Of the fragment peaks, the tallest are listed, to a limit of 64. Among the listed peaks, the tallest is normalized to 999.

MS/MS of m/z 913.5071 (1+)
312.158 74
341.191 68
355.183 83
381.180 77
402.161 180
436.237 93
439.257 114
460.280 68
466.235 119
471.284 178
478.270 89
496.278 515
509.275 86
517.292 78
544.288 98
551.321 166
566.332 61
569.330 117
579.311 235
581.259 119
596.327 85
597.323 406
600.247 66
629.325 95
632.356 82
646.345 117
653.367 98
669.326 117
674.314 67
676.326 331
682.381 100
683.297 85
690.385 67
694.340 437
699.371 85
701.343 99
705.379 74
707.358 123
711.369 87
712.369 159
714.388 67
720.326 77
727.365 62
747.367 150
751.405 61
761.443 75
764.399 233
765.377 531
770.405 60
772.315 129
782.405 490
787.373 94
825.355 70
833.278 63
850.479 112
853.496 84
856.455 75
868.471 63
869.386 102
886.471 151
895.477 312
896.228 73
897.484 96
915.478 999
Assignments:
y6: 646.345
b5: 496.278
b6: 597.323
b7: 711.369
b8: 782.405
y6-NH3: 629.325
b5-H2O: 478.270
b6-H2O: 579.311
b7-NH3: 694.340
b8-H2O: 764.399
b8-NH3: 765.377
a6: 569.330
p-H2O: 895.477
internal-DTNA: 402.161
internal-PILD: 439.257
Leading candidate: GPILDTNAL
Assignment confidence: 99%
Also possible: none
Mass error: +9.0 ppm
Backbone bonds with an ion: 5 of 8
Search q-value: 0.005
Neutral mass: 912.500 Da
Stretches of unproven order: G1-I3, L4-D5

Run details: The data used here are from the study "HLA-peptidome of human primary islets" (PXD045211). The sample comes from Homo sapiens. Conditions of this sample: material: pancreatic islets; clinical group: non-diabetic donor; treatment: none (untreated); extract: HLA class I-bound peptides (W6/32 immunoprecipitation). Enzyme: none (no digestion step). Run on timsTOF SCP.